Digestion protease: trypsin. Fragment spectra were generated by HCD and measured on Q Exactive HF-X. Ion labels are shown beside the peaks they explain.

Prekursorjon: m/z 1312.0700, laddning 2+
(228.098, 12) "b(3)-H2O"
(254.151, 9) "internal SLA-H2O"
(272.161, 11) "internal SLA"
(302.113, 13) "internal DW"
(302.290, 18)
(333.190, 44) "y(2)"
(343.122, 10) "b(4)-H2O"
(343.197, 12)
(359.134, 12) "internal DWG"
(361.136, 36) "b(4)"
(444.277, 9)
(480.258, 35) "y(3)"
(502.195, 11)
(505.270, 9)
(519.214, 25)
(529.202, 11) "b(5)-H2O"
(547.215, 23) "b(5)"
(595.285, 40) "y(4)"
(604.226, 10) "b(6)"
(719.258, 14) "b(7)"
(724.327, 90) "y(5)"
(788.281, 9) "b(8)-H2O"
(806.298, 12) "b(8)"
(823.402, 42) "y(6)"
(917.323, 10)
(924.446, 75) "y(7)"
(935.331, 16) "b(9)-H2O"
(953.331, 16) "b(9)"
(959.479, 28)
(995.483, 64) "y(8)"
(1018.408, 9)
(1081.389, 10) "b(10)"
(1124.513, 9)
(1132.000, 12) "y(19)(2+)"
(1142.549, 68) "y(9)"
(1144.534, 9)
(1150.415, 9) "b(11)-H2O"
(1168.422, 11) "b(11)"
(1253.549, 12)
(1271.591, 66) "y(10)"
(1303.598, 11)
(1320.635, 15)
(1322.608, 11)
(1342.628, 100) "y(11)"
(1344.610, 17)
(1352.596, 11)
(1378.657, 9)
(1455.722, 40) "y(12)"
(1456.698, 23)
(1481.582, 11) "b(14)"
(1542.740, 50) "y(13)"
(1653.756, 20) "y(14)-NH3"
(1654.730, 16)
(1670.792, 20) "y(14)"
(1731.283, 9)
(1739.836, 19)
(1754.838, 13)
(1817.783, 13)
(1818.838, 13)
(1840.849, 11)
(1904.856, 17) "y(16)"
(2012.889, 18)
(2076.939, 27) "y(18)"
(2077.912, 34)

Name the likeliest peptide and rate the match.
SSADWGDSM(ox)QSLAEFATVEDFWK [99%]

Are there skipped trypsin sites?
Zero missed sites.